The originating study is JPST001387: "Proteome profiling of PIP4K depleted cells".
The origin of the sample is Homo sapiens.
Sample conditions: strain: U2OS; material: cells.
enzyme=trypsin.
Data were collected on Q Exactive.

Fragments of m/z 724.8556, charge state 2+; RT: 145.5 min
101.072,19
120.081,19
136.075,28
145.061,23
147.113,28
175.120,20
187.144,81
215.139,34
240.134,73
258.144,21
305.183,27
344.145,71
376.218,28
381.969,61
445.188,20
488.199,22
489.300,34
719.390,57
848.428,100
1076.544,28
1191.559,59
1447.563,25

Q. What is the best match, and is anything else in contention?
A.
- (carb)-TIDDLEETLASAK [fairly confident, 85%]

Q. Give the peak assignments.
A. y1 (147.113), y3 (305.183), y4 (376.218), y5 (489.300), y7 (719.390), y8 (848.428), y10 (1076.544), y11 (1191.559), b1 (145.061), b2 (258.144), b4 (488.199), b2-H2O (240.134), int. TL-CO (187.144), int. TL (215.139), int. IDD (344.145)